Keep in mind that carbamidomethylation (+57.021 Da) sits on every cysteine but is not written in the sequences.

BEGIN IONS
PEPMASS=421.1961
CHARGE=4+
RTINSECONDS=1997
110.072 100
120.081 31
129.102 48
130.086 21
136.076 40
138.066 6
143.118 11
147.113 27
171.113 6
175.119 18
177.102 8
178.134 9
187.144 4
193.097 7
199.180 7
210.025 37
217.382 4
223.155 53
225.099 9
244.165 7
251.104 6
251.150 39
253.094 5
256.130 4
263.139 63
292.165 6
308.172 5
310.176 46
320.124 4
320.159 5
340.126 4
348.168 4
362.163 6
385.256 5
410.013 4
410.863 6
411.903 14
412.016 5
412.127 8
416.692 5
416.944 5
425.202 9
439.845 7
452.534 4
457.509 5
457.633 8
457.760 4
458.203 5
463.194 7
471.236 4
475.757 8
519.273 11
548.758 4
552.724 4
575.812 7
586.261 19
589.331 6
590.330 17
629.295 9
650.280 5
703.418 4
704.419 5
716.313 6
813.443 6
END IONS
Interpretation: HIGYDHSDKGFDYK
Conf.: near certain, 99%
Modified residues: none
Monoisotopic mass: 1680.7532 Da
Mass error: +1.2 ppm
Protein: S-adenosylmethionine synthase (A0A0F7SXZ6)
Protein positions: 86-99
Order taken from the database: H1-I2, S7-D8, G10-F11
Fragment annotation: 147.113 [y1], 310.176 [y2], 425.202 [y3], 629.295 [y5], 548.758 [y9^2], 716.313 [y12^2], 251.150 [b2], 308.172 [b3], 471.236 [b4], 586.261 [b5], 362.163 [b6^2], 463.194 [b8^2], 458.203 [b12^3], 129.102 [y1-H2O], 130.086 [y1-NH3], 292.165 [y2-H2O], 223.155 [a2], 416.692 [precursor-H2O^4], 416.944 [precursor-NH3^4], 143.118 [internal-IG-CO], 171.113 [internal-IG], 225.099 [internal-HS], 253.094 [internal-DH], 320.124 [internal-GFD], 340.126 [internal-DHS], 110.072 [Imm-H], 120.081 [Imm-F], 136.076 [Imm-Y]

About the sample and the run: The sample was sourced from Phaffia rhodozyma. Sample details: strain: CBS 6938; genotype: wild type; material: cells; time: 12 h culture; extract: K-ε-GG ubiquitin remnant peptide enrichment. Digestion protease: trypsin. Spectra were recorded on Q Exactive HF-X using HCD fragmentation.